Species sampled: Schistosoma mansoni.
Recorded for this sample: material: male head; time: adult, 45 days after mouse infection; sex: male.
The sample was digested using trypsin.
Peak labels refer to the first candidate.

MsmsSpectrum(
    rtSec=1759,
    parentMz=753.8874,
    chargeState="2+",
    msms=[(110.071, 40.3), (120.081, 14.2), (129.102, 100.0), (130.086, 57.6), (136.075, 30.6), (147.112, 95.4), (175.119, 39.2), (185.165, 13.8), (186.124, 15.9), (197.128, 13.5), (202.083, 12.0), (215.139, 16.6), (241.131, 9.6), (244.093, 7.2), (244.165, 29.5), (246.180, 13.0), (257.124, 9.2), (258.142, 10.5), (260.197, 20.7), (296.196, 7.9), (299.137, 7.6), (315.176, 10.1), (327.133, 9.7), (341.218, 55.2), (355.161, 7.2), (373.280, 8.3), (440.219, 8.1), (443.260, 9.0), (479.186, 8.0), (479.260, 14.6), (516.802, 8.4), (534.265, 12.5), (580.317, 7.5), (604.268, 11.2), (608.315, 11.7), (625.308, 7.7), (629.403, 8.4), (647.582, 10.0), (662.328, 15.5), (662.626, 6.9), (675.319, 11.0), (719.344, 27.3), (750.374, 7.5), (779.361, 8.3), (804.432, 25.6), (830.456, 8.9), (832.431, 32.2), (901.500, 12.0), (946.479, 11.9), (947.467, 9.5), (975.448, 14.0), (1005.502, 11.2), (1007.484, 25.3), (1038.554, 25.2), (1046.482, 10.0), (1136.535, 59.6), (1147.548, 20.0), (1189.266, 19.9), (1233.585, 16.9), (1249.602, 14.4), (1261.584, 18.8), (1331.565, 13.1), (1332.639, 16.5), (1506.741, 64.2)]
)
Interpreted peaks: F immonium = 120.081, y1-H2O = 129.102, y1-NH3 = 130.086, y1 = 147.112, b2-NH3 = 241.131, y2 = 246.180, b4 = 534.265, y11 2+ = 625.308, b5 = 662.328, b6 = 719.344, a7 = 804.432, b7 = 832.431, b8 = 946.479, b10 = 1147.548, a11 = 1233.585, y11 = 1249.602, b11 = 1261.584
Matches: {"TRFEQGINSNNVK": "almost certain"}
Modified residues: none | Elemental formula: C63H103N21O22 | Theoretical neutral mass: 1505.7587 Da | Error: +1.1 ppm | Protein: Putative cortactin (A0A3Q0KVC0) | Position in protein: 228-240 | Measured neutral mass: 1505.760 Da | Residues the ladder does not order: T1-R2, F3-E4, S9-N10